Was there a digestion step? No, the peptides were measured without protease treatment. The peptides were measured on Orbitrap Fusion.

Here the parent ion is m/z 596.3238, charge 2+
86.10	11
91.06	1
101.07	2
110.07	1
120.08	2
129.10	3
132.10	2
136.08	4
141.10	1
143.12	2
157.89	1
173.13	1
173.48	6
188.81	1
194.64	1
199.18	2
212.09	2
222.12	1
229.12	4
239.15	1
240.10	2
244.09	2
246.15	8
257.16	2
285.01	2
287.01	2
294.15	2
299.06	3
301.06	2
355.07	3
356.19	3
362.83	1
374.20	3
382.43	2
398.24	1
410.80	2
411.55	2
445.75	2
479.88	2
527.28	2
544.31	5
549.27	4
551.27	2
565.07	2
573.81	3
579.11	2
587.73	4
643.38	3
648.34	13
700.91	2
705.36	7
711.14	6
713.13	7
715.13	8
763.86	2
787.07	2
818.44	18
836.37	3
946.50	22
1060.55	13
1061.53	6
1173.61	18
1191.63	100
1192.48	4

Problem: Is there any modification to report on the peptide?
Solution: No reportable modification.

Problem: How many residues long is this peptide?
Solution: It contains 10 residues.

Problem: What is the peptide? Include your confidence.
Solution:
1. KQYEVGLQNL [secure]

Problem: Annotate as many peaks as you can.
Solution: y(1) at 132.10 | y(2) at 246.15 | y(3) at 374.20 | y(5) at 544.31 | y(6) at 643.38 | b(2) at 257.16 | b(4) at 549.27 | b(5) at 648.34 | b(6) at 705.36 | b(7) at 818.44 | b(8) at 946.50 | b(9) at 1060.55 | y(2)-17 at 229.12 | y(3)-18 at 356.19 | y(5)-17 at 527.28 | b(2)-18 at 239.15 | precursor at 1191.63 | int. VGLQ at 398.24 | imm(L/I) at 86.10 | imm(Q) at 101.07 | imm(Y) at 136.08

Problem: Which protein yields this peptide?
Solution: ATPase MORC2 (MORC2, Q9Y6X9), residues 952 to 961.

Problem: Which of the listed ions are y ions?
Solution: y1, y2, y3, y5 and y6.

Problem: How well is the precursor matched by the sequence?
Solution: Computed m/z 596.3220, giving +2.9 ppm error.